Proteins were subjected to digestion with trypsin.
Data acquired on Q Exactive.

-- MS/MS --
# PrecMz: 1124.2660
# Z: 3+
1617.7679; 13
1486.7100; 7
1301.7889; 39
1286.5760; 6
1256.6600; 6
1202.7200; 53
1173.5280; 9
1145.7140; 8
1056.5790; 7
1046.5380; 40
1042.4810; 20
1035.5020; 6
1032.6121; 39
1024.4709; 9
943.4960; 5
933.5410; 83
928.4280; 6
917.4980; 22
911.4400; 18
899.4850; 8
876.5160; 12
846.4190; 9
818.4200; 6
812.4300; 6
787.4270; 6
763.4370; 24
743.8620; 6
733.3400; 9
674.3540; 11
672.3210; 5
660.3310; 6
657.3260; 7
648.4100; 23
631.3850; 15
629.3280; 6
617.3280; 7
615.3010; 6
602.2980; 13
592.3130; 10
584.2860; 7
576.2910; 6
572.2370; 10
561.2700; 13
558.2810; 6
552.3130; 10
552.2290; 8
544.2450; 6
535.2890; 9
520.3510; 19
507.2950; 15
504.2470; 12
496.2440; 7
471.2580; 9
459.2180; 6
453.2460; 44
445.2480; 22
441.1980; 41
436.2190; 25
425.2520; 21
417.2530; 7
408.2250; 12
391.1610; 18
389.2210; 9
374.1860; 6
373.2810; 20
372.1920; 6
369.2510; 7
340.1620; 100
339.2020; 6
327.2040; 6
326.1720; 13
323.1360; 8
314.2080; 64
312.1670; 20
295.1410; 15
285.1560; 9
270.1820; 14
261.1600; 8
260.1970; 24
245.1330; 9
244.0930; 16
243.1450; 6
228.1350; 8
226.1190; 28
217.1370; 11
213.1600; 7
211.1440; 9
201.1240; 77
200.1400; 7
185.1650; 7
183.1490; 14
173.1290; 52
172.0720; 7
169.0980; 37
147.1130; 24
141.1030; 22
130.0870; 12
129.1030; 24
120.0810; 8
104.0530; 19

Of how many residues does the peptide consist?
32 residues long.

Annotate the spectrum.
y1 +K	147.1130
y2 +L	260.1970
y3 +L	373.2810
y4 +F	520.3510
y5 +Q	648.4100
y6 +D	763.4370
y7 +I	876.5160
y8 +G	933.5410
y9 +V	1032.6121
y11 +GL	1202.7200
y12 +V	1301.7889
b2 +TV	201.1240
b3 +L	314.2080
b4 +M	445.2480
b5 +M	576.2910
b8 +GGK	818.4200
b9 +V	917.4980
b10 +E	1046.5380
b12 +PI	1256.6600
b14 +DD	1486.7100
b14^2	743.8620
b15 +M	1617.7679
b20^2	1035.5020
y1-H2O	129.1030
y1-NH3	130.0870
y5-NH3	631.3850
b5-H2O	558.2810
b6-H2O	615.3010
b7-H2O	672.3210
b9-H2O	899.4850
a2	173.1290
a4	417.2530
int. PA-CO	141.1030
int. PA	169.0980
int. GN	172.0720
int. PI-CO	183.1490
int. VL-CO	185.1650
int. NI-CO	200.1400
int. PI	211.1440
int. VL	213.1600
int. LM-CO	217.1370
int. PAG	226.1190
int. NI	228.1350
int. GGK	243.1450
int. DQ	244.0930
int. LM	245.1330
int. FL	261.1600
int. IVG	270.1820
int. GNI	285.1560
int. VEP	326.1720
int. NIV	327.2040
int. PAGN	340.1620
int. VGLV	369.2510
int. MGGK	374.1860
int. QFL	389.2210
int. DQF	391.1610
int. PIDD	441.1980
int. PAGNI	453.2460
int. IDQF	504.2470
int. PAGNIV	552.3130
int. PIDDM	572.2370
imm(M)	104.0530
imm(F)	120.0810

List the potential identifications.
TVLMMGGKVEPIDDMPAGNIVGLVGIDQFLLK
Reliability: very strong

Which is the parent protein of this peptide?
Elongation factor 2 (cot-3, Q96X45), residues 435 to 466.